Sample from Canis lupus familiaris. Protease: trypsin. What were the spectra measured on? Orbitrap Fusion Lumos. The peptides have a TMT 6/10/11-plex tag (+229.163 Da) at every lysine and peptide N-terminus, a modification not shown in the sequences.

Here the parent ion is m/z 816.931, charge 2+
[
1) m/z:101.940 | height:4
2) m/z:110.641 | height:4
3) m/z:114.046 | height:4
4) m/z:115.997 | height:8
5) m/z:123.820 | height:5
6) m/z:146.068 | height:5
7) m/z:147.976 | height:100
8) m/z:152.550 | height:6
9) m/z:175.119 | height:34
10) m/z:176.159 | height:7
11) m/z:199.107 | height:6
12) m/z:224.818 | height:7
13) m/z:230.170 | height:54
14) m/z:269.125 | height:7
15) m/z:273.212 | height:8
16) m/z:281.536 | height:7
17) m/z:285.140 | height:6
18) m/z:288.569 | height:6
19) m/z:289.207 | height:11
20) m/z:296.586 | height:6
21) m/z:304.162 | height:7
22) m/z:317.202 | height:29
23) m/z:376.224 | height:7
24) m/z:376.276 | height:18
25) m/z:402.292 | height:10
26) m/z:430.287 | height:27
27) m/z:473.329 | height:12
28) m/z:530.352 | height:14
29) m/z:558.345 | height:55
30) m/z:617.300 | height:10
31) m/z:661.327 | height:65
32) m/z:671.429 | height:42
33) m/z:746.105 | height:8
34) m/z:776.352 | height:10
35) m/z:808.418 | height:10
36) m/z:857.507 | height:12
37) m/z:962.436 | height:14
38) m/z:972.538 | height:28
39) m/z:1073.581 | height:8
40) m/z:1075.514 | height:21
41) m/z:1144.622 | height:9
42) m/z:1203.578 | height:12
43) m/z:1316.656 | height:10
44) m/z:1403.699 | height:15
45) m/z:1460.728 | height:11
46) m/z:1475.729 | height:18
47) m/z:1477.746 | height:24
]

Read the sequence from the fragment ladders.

Neutral mass 1631.847 Da (precursor m/z 816.931, 2+).

y series read C-terminus first; origin at water plus a proton (19.018):
y1 175.119: +156.101 = R
y2 304.162: +129.043 = E
y? 661.327: +357.165 = a stretch that the mass alone does not identify
y? 776.352: +115.025 = D
y? 962.436: +186.084 = W
y? 1075.514: +113.078 = L/I
y? 1203.578: +128.064 = Q
y? 1316.656: +113.078 = L/I
From the last y ion to the whole peptide (MH+): 316.20 = S with the terminal +229.16

b ladder from the N-terminus, baseline proton = 1.007:
b1 317.202: +316.195 = S with the terminal +229.16
b2 430.287: +113.085 = L/I
b3 558.345: +128.058 = Q
b4 671.429: +113.084 = L/I
b5 857.507: +186.078 = W
b6 972.538: +115.031 = D
b7 1073.581: +101.043 = T
b8 1144.622: +71.041 = A

From b 1144.622, y 304.162 and the neutral mass: 185.08 = possibly A + N, or G + Q (order not shown)

Partial sequence: SLQLWDTA[gap 185.08]ER. Leu and Ile weigh the same, so both are written L.

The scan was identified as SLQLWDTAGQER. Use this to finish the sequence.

185.08: GQ, 185.080 by calculation
Whole peptide: calculated 1631.847 Da, measured 1631.847.

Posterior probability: 99%
Annotated peaks:
- 175.119: y1
- 230.170: intact tag
- 289.207: a1
- 304.162: y2
- 317.202: b1
- 402.292: a2
- 430.287: b2
- 530.352: a3
- 558.345: b3
- 661.327: y6
- 671.429: b4
- 776.352: y7
- 808.418: precursor-17^2
- 857.507: b5
- 962.436: y8
- 972.538: b6
- 1073.581: b7
- 1075.514: y9
- 1144.622: b8
- 1203.578: y10
- 1316.656: y11